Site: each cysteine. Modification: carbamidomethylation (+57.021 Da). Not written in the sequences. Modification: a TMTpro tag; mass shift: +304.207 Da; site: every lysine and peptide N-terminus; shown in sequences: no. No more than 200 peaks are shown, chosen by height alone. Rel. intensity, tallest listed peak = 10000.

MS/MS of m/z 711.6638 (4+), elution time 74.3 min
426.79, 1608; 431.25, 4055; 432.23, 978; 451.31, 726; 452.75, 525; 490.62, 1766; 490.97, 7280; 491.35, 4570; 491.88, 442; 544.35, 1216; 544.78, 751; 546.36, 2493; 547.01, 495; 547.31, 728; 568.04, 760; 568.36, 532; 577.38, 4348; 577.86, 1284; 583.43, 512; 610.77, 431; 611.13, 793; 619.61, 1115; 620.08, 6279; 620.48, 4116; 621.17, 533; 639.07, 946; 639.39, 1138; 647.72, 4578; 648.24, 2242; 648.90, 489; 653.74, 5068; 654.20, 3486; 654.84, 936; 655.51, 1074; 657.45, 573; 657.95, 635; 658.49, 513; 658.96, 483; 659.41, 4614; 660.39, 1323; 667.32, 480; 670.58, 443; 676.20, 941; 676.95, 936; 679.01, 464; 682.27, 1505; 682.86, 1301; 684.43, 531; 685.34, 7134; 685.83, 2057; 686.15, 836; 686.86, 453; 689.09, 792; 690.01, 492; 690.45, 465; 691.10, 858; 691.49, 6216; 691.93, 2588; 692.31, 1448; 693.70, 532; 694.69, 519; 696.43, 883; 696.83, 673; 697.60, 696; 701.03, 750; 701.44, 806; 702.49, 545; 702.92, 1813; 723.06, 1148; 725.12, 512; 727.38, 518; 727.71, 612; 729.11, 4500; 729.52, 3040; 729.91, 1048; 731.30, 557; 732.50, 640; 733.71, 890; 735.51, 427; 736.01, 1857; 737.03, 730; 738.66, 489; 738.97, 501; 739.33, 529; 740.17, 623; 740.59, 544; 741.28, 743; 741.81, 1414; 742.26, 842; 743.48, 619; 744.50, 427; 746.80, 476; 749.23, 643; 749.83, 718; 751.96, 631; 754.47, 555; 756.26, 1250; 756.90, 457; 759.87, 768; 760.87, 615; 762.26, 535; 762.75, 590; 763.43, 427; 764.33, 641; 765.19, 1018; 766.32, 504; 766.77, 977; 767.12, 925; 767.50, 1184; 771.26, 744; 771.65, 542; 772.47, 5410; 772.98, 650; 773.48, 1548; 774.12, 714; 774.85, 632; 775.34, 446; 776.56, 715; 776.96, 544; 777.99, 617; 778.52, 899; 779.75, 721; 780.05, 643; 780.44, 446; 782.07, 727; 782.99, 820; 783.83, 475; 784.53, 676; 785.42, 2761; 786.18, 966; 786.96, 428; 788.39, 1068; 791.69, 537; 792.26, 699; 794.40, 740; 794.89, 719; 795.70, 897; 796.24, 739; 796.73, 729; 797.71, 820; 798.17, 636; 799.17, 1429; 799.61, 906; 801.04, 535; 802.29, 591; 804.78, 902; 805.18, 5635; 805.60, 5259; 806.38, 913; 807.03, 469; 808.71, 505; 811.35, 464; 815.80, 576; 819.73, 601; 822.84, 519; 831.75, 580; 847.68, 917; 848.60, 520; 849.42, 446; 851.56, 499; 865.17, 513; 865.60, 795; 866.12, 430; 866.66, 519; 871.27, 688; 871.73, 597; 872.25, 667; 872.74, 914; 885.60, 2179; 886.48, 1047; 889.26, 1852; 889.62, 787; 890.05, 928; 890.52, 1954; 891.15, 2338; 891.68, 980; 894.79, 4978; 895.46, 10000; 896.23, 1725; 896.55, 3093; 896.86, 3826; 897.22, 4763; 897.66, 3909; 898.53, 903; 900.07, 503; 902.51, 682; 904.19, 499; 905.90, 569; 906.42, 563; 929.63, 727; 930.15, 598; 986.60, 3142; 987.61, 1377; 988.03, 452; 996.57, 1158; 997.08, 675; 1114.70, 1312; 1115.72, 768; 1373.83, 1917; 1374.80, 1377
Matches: {"KDKADCVQTLLLDQQR": 0.99}
Monoisotopic mass: 2842.6156 Da; Precursor mass error: +3.7 ppm
Assignments:
426.79 → b2^2
431.25 → y3
432.23 → y3 13C
546.36 → y4
620.08 → b8^3
653.74 → b9^3
659.41 → y5
660.39 → y5 13C
691.49 → b10^3
729.52 → b11^3
736.01 → b5^2 or y12-18^2
772.47 → y6
805.18 → b13^3
885.60 → y7
886.48 → y7 13C
986.60 → y8
987.61 → y8 13C
996.57 → y14^2
1114.70 → y9
1115.72 → y9 13C
1373.83 → y11
1374.80 → y11 13C

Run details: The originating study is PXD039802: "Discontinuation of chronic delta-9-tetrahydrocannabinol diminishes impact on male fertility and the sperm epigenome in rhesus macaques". The sample was sourced from Macaca mulatta. Recorded for this sample: run type: fraction series; material: seminal fluid; mixed conditions: pre-THC, moderate THC, heavy THC and post-discontinuation samples plus pooled reference. Digestion of the proteins employed trypsin. The peptides were measured on Orbitrap Fusion. Fragment tolerance: 0.5 m/z.